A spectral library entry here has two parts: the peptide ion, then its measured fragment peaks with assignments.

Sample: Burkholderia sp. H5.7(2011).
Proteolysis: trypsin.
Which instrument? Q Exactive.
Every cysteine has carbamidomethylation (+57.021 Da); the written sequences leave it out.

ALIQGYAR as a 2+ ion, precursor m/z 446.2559
69.070|2
70.066|3
72.081|4
74.060|4
84.045|2 [Imm-Q-NH3]
84.081|3
86.097|100 [Imm-L/I]
101.071|4 [Imm-Q]
115.087|2
120.081|5
129.102|6
131.118|5
136.076|5 [Imm-Y]
145.097|5
147.113|2
157.133|41 [a(2)]
158.092|2 [y(1)-NH3]
173.091|3
175.119|10 [y(1)]
185.128|26 [b(2)]
199.181|5
208.017|3
225.124|2
229.130|3 [y(2)-NH3]
242.150|7 [internal IQ]
246.156|3 [y(2)]
249.161|2
253.192|2
288.647|4
298.214|3 [b(3)]
303.670|1
332.124|2
349.151|2 [internal QGY]
354.193|2 [y(6)²⁺]
409.220|2 [y(3)]
449.214|2 [y(4)-NH3]
466.240|34 [y(4)]
523.264|2
576.289|4
577.273|13 [y(5)-NH3]
594.298|46 [y(5)]
636.345|2
707.382|28 [y(6)]
Chance of being right: 99%

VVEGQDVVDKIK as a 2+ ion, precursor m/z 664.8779
101.071|3 [Imm-Q]
102.056|3 [Imm-E]
129.103|22 [y(1)-H2O]
130.087|6 [y(1)-NH3]
147.113|14 [y(1)]
169.061|2
171.149|100 [a(2)]
175.120|4
186.088|5 [internal GQ]
199.145|51 [b(2)]
201.124|5 [internal VE-CO]
208.083|3
226.120|2
229.118|7 [internal VE]
242.188|3 [y(2)-H2O]
244.130|5 [internal DK]
258.110|2
260.197|6 [y(2)]
286.141|2 [internal VEG]
294.182|3
297.120|6 [internal EGQ-H2O]
301.116|2 [internal GQD]
315.132|3 [internal EGQ]
328.188|4 [b(3)]
343.198|4 [internal VDK]
388.293|12 [y(3)]
412.147|7
483.226|3
501.288|2 [y(9)²⁺]
501.787|10
503.319|9 [y(4)]
511.215|5
512.211|3
529.229|3
548.791|2
556.800|3 [y(10)-H2O²⁺]
557.303|19
565.808|4 [y(10)²⁺]
566.310|22
602.390|10 [y(5)]
610.286|2 [b(6)-H2O]
615.842|17
628.293|3 [b(6)]
647.365|4
701.457|6 [y(6)]
702.460|9
728.367|3
816.487|9 [y(7)]
817.488|17
855.455|4
856.468|6
872.420|3
928.521|4
945.546|5
967.495|4
984.512|4
985.514|11
1001.564|11 [y(9)]
1002.567|32
1113.598|14
1130.609|12 [y(10)]
1131.611|55
1183.653|2
1230.690|4
Chance of being right: 99%

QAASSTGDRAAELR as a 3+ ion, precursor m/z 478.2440
101.072|15 [a(1)]
102.056|5 [Imm-E]
110.072|31
115.087|6
120.081|9
129.066|10
129.103|100
130.086|12
131.082|12 [internal AS-CO]
136.076|12
143.118|11
147.113|17
154.098|27
155.082|26
158.093|20 [y(1)-NH3]
159.076|6 [internal AS]
171.077|5
172.108|13 [a(2)]
175.119|56 [y(1)]
182.092|21 [b(2)-H2O]
183.077|9 [b(2)-NH3]
186.088|9
187.108|5
197.129|6
207.113|16
208.019|12
215.139|15
226.119|21
288.203|51 [y(2)]
303.670|10
358.215|12 [y(6)²⁺]
372.224|16
444.239|21 [y(8)²⁺]
463.248|5
463.582|13
464.247|14
469.260|11
472.240|71 [parent-H2O³⁺]
476.279|6
488.266|12
494.763|23 [y(9)²⁺]
520.269|6
523.950|11
533.307|39
538.280|48 [y(10)²⁺]
557.294|9
559.308|5
563.315|5
564.256|17 [b(12)-H2O²⁺]
581.795|67 [y(11)²⁺]
585.277|6
589.290|11
605.830|14
608.313|6 [y(12)-H2O²⁺]
609.310|6
617.314|83 [y(12)²⁺]
632.368|13
652.834|21 [y(13)²⁺]
657.402|14
713.389|15
715.378|9
770.484|13
785.418|11
946.423|13
Chance of being right: 99%

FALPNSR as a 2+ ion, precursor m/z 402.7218
69.070|2
70.066|11 [Imm-P]
72.081|19
74.061|4
84.045|4
84.081|10
86.097|100 [Imm-L/I]
102.055|3
104.053|2
110.071|8
112.087|2 [Imm-R-NH3]
115.087|3
120.081|53 [Imm-F]
127.050|4
129.102|27
130.086|3
136.076|9
143.118|4
147.112|6
155.045|3
157.133|2
172.072|8
173.092|4
173.129|2
175.119|19 [y(1)]
183.149|1
185.164|11
191.117|32 [a(2)]
197.129|2
200.139|1
201.088|2
201.123|2
208.224|3
208.246|2
212.102|2 [internal PN]
213.160|3
215.139|2
218.150|1
219.112|40 [b(2)]
237.126|13 [y(4)²⁺]
240.134|10
242.150|2
262.151|2 [y(2)]
278.154|4
293.669|3 [y(5)²⁺]
303.685|2
315.164|1
329.190|1 [y(6)²⁺]
376.192|4 [y(3)]
397.232|3
448.257|6
452.747|1
456.219|6 [y(4)-NH3]
473.246|84 [y(4)]
495.259|1
497.272|2
519.295|7
544.293|3
566.291|10
586.329|22 [y(5)]
632.372|1
657.368|14 [y(6)]
665.359|8
793.456|2
Chance of being right: 99%

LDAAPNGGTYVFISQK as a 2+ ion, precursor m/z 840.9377
129.102|11 [y(1)-H2O]
136.076|5 [Imm-Y]
143.118|3
147.113|5 [y(1)]
167.082|3
184.108|4 [internal PN-CO]
187.072|3 [internal DA]
200.138|4
201.123|4 [a(2)]
212.103|20 [internal PN]
216.099|3 [internal SQ]
228.134|4
229.118|49 [b(2)]
258.107|8 [internal DAA]
258.142|3 [y(2)-NH3]
269.125|5 [internal PNG]
280.166|3
299.171|5
300.116|4
300.155|100 [b(3)]
303.662|16
325.186|3
343.198|11 [a(4)]
362.203|34 [y(3)]
370.209|4
371.193|10 [b(4)]
409.182|6
475.285|9 [y(4)]
622.357|29 [y(5)]
646.827|10 [y(12)-H2O²⁺]
647.328|16 [y(12)-NH3²⁺]
655.842|40 [y(12)²⁺]
672.298|5
689.328|10
721.420|15 [y(6)]
819.383|5
836.388|5
884.481|13 [y(7)]
932.457|6
949.469|5
985.535|5 [y(8)]
1042.532|4
1086.910|4
1099.581|24 [y(10)]
1100.568|16
1213.628|22 [y(11)]
1214.611|12
1310.675|59 [y(12)]
1312.661|5
Chance of being right: 99%